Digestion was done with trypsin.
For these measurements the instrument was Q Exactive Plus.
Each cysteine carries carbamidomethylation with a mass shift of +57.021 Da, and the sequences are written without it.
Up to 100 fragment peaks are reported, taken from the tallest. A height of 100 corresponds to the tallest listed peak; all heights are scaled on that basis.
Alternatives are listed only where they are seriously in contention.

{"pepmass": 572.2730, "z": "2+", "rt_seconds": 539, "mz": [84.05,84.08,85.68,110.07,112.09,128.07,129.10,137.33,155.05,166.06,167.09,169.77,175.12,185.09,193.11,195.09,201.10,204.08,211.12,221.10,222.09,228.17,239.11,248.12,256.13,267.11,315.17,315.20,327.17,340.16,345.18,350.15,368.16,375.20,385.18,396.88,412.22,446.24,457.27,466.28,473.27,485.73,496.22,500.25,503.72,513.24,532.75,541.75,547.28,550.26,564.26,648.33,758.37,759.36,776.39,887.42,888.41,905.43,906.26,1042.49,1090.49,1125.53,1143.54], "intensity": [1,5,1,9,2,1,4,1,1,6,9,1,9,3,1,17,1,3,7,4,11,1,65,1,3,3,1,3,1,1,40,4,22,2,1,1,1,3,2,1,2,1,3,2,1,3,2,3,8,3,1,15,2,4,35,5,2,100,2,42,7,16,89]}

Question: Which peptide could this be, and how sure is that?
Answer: THEQTTAAER
Match probability: 99%

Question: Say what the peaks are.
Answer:
84.05  imm(E-18)
110.07  imm(H)
112.09  imm(R-17)
175.12  y1
211.12  a2
221.10  b2-18
239.11  b2
267.11  internal HE
340.16  a3
345.18  internal TTAA
350.15  b3-18
368.16  b3
375.20  y3
385.18  b7^2+
446.24  y4
496.22  b4
513.24  y9-17^2+
547.28  y5
648.33  y6
758.37  y7-18
759.36  y7-17
776.39  y7
887.42  y8-18
888.41  y8-17
905.43  y8
1042.49  y9
1143.54  parent

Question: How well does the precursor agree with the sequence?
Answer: We calculate m/z 572.2731, so the error is -0.1 ppm.